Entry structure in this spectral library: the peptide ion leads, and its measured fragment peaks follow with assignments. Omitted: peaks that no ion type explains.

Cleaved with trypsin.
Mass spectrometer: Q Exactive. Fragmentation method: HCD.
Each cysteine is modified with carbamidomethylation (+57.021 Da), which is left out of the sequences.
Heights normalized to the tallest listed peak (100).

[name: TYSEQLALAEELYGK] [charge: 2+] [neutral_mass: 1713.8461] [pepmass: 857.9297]
ProductMz     norm. int.    label
129.102       16            y1-H2O
130.086       5             y1-NH3
136.076       37            Y immonium
147.113       8             y1
185.128       5             internal LA
186.124       6             y2-H2O
189.087       7             internal SE-CO
201.087       8             internal AE
204.134       23            y2
217.082       13            internal SE
237.123       100           a2
258.108       7             internal EQ
259.092       5             internal EE
265.118       33            b2
327.130       6             internal SEQ-H2O
330.130       8             internal AEE
334.139       11            b3-H2O
345.141       23            internal SEQ
352.150       9             b3
367.197       33            y3
443.212       9             internal LAEE
463.183       6             b4-H2O
480.282       19            y4
591.242       5             b5-H2O
609.252       7             b5
609.324       13            y5
738.367       17            y6
809.403       32            y7
922.489       26            y8
993.525       43            y9
1106.612      25            y10
1234.671      11            y11
1363.714      6             y12
1450.743      16            y13
ID confidence: very high, 99%

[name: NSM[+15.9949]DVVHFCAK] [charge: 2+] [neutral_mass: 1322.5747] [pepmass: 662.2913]
ProductMz     norm. int.    label
110.072       59            H immonium
120.081       33            F immonium
129.102       100           y1-H2O
130.086       37            y1-NH3
147.113       58            y1
174.088       38            a2
200.139       16            y2-H2O
202.082       27            b2
218.150       25            y2
263.070       21            internal M[+15.9949]D
308.106       11            internal FC
349.117       11            b3
350.102       12            internal SM[+15.9949]D
378.182       46            y3
447.116       11            b4-NH3
464.145       18            b4
525.248       49            y4
573.275       14            y10-CH4SO^2
605.274       14            y10^2
761.376       61            y6
860.442       17            y7
975.474       30            y8
1058.509      11            y9-CH4SO
ID confidence: high, 90%